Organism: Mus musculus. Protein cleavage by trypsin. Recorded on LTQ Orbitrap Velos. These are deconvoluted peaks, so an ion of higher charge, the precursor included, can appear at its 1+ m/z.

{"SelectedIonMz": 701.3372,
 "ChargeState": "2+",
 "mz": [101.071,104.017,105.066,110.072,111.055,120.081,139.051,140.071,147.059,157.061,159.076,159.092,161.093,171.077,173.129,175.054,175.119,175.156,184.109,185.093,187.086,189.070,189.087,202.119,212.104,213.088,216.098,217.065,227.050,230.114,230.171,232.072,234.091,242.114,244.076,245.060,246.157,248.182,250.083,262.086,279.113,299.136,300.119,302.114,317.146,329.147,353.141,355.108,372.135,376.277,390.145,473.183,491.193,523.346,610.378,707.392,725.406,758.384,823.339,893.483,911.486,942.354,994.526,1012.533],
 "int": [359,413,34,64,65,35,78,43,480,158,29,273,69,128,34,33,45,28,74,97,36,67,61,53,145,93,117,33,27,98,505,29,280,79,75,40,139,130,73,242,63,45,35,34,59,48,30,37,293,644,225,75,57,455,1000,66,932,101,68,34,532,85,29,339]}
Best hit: C(pam)SQTWDSFK(tmt)
ID confidence: 99%
Alternative assignments: nothing close
Mods: propionamide on C1 and a TMT 6/10/11-plex tag on K9; Molecular formula: C59[13C]4H93N14[15N]O19S; Precursor mass error: +0.1 ppm; Intensity explained: 74%; Cleavages seen: 7 of 8; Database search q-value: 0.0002; Source protein: Contactin-associated protein-like 2 (Cntnap2, Q9CPW0); Position in protein: 569-577; Protein's organism: Mus musculus
Assignments: imm Q 101.07, imm F 120.08, a1 147.06, imm W 159.09, internal QT-CO 202.12, internal QT-H2O 212.10, internal SQ 216.10, internal QT 230.11, intact tag 230.17, a2 234.09, b2-H2O 244.08, b2 262.09, internal SQT-H2O 299.14, internal WD 302.11, internal SQT 317.15, b3-H2O 372.14, y1 376.28, b3 390.15, b4-H2O 473.18, b4 491.19, y2 523.35, y3 610.38, y4-H2O 707.39, y4 725.41, y5-H2O 893.48, y5 911.49, y6-H2O 994.53, y6 1012.53